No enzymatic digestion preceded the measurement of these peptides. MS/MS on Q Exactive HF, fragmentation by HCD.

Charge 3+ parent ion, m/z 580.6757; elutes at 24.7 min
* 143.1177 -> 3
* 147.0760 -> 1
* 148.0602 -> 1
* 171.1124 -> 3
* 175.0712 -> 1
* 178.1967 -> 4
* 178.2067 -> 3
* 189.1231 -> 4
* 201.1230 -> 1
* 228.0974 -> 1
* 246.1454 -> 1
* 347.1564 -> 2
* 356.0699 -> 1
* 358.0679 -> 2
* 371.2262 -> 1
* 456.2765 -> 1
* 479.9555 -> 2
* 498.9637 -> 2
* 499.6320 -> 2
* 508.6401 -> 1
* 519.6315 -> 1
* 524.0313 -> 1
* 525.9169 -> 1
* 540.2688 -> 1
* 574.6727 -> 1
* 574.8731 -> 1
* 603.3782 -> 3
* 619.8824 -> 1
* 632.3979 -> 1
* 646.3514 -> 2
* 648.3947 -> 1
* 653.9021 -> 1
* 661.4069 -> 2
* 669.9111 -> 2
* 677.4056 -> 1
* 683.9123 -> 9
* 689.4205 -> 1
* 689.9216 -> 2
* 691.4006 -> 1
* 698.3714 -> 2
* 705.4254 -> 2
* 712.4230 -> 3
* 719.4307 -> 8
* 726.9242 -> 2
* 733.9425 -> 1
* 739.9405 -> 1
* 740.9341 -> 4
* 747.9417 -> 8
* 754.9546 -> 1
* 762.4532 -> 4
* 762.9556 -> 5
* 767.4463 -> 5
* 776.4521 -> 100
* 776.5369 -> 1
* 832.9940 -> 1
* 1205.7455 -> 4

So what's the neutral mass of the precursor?
By the relation M = (m/z − 1.00728) × 3, M is 1739.005 Da.

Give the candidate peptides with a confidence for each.
SSATPKRKVAVLGAAGGIG
Confidence: near certain

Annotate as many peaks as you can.
776.4521 (b17++), 683.9123 (b14++), 747.9417 (b16++), 719.4307 (b15++), 767.4463 (b17-H2O++), 189.1231 (y2+), 171.1124 (y2-H2O+), 347.1564 (b4+), 648.3947 (b13++), 619.8824 (b12++), 228.0974 (b3-H2O+), 147.0760 (a2+), 832.9940 (b18++), 246.1454 (y3+), 574.6727 (p-H2O+++), 175.0712 (b2+)